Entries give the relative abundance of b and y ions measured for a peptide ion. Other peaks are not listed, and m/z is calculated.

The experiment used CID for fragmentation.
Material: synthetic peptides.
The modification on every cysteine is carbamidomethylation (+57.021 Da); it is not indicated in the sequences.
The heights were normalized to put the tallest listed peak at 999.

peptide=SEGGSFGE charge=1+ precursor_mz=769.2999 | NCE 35
(274.103;54) <b3>
(331.125;140) <b4>
(352.150;183) <y3>
(418.157;97) <b5>
(439.182;107) <y4>
(496.204;129) <y5>
(553.225;999) <y6>
(565.225;612) <b6>
(622.247;333) <b7>
(682.268;32) <y7>

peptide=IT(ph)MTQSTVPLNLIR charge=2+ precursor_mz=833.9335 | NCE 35
(288.203;20) <y2>
(401.287;140) <y3>
(515.330;40) <y4>
(527.194;20) <b4>
(570.840;10) <y10^2>
(628.414;30) <y5>
(655.252;30) <b5>
(686.884;20) <y12^2>
(725.467;999) <y6>
(742.284;20) <b6>
(777.391;100) <y13^2>
(824.535;160) <y7>
(925.583;90) <y8>
(942.400;60) <b8>
(1012.615;100) <y9>
(1140.674;40) <y10>
(1241.721;30) <y11>

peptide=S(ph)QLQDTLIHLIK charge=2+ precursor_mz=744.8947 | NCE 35
(260.197;80) <y2>
(296.064;80) <b2>
(373.281;150) <y3>
(409.148;160) <b3>
(476.795;20) <y8^2>
(510.340;769) <y4>
(537.207;80) <b4>
(540.824;90) <y9^2>
(558.758;20) <b9^2>
(597.366;729) <y10^2>
(615.300;10) <b10^2>
(623.424;410) <y5>
(652.234;150) <b5>
(661.396;380) <y11^2>
(671.842;20) <b11^2>
(736.508;250) <y6>
(753.281;20) <b6>
(837.556;460) <y7>
(866.366;30) <b7>
(952.583;609) <y8>
(979.450;50) <b8>
(1080.641;999) <y9>
(1116.509;100) <b9>
(1193.725;170) <y10>
(1229.593;120) <b10>
(1342.677;230) <b11>

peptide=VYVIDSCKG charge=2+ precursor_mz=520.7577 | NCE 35
(263.139;609) <b2>
(283.616;20) <y5^2>
(362.207;340) <b3>
(364.165;20) <y3>
(389.692;40) <y7^2>
(451.197;120) <y4>
(471.223;40) <y8^2>
(475.292;150) <b4>
(483.242;120) <b8^2>
(566.224;360) <y5>
(590.318;70) <b5>
(677.350;10) <b6>
(679.308;659) <y6>
(778.376;999) <y7>
(837.381;30) <b7>
(941.440;40) <y8>

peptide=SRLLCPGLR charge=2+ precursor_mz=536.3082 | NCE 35
(175.119;280) <y1>
(221.642;10) <y4^2>
(244.140;210) <b2>
(288.203;100) <y2>
(301.658;30) <y5^2>
(315.673;20) <b5^2>
(345.224;50) <y3>
(357.224;80) <b3>
(358.200;80) <y6^2>
(364.200;40) <b6^2>
(392.710;170) <b7^2>
(414.742;110) <y7^2>
(442.277;779) <y4>
(449.252;120) <b8^2>
(470.309;230) <b4>
(492.792;210) <y8^2>
(602.308;729) <y5>
(630.339;549) <b5>
(715.392;569) <y6>
(727.392;20) <b6>
(784.413;300) <b7>
(828.476;999) <y7>
(897.497;679) <b8>

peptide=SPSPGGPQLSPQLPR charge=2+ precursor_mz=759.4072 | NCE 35
(272.172;120) <y2>
(385.256;30) <y3>
(483.220;30) <b6>
(513.314;20) <y4>
(518.301;30) <y9^2>
(546.812;30) <y10^2>
(575.322;20) <y11^2>
(610.367;360) <y5>
(623.849;999) <y12^2>
(667.365;500) <y13^2>
(697.399;290) <y6>
(708.331;30) <b8>
(715.891;60) <y14^2>
(810.483;80) <y7>
(821.415;80) <b9>
(908.447;100) <b10>
(938.542;20) <y8>
(1035.595;140) <y9>
(1092.616;50) <y10>
(1133.559;20) <b12>
(1149.637;40) <y11>
(1246.690;170) <y12>
(1333.722;40) <y13>

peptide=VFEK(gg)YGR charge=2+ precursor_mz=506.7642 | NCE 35
(175.119;140) <y1>
(232.140;120) <y2>
(247.144;290) <b2>
(319.174;10) <y4^2>
(376.187;110) <b3>
(383.696;160) <y5^2>
(391.198;20) <b5^2>
(395.204;390) <y3>
(419.708;20) <b6^2>
(457.230;639) <y6^2>
(618.325;250) <b4>
(637.342;410) <y4>
(766.384;999) <y5>
(781.388;120) <b5>
(838.409;50) <b6>
(913.453;70) <y6>

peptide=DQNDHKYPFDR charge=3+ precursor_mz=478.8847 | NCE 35
(175.119;90) <y1>
(244.093;120) <b2>
(267.637;350) <y4^2>
(290.146;20) <y2>
(349.169;170) <y5^2>
(358.136;20) <b3>
(369.662;30) <b6^2>
(413.216;170) <y6^2>
(437.214;340) <y3>
(451.194;799) <b7^2>
(473.163;490) <b4>
(481.746;80) <y7^2>
(499.720;40) <b8^2>
(534.267;999) <y4>
(539.259;90) <y8^2>
(573.254;30) <b9^2>
(596.281;430) <y9^2>
(610.222;60) <b5>
(630.768;210) <b10^2>
(660.310;20) <y10^2>
(697.330;230) <y5>
(738.317;110) <b6>
(825.425;20) <y6>
(901.380;70) <b7>

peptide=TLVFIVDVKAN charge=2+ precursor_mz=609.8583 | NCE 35
(204.098;60) <y2>
(215.139;160) <b2>
(273.648;20) <y5^2>
(314.207;220) <b3>
(323.182;20) <y6^2>
(332.193;270) <y3>
(379.724;20) <y7^2>
(431.261;210) <y4>
(453.258;60) <y8^2>
(461.276;240) <b4>
(502.792;270) <y9^2>
(508.313;170) <b9^2>
(543.832;160) <b10^2>
(546.288;779) <y5>
(559.334;340) <y10^2>
(574.360;709) <b5>
(645.357;999) <y6>
(673.428;370) <b6>
(758.441;470) <y7>
(788.455;230) <b7>
(887.524;380) <b8>
(905.509;649) <y8>
(1004.578;280) <y9>
(1015.619;170) <b9>
(1086.656;280) <b10>

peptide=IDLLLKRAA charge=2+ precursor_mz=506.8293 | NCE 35
(229.118;260) <b2>
(279.690;10) <y5^2>
(336.232;90) <y6^2>
(342.202;240) <b3>
(348.736;10) <b6^2>
(392.774;999) <y7^2>
(426.787;40) <b7^2>
(445.288;40) <y4>
(450.287;240) <y8^2>
(455.286;30) <b4>
(462.305;20) <b8^2>
(558.372;30) <y5>
(568.370;10) <b5>
(671.456;400) <y6>
(696.465;10) <b6>
(784.540;270) <y7>
(899.567;20) <y8>

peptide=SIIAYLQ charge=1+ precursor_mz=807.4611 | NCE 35
(260.160;23) <y2>
(314.207;34) <b3>
(385.245;114) <b4>
(423.224;148) <y3>
(494.261;182) <y4>
(548.308;545) <b5>
(607.345;238) <y5>
(661.392;999) <b6>
(720.429;23) <y6>

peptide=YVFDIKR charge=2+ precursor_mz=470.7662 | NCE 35
(175.119;30) <y1>
(263.139;200) <b2>
(303.214;30) <y2>
(339.700;330) <y5^2>
(389.235;80) <y6^2>
(410.207;20) <b3>
(416.298;90) <y3>
(525.234;30) <b4>
(531.325;110) <y4>
(638.318;20) <b5>
(678.393;999) <y5>
(777.462;30) <y6>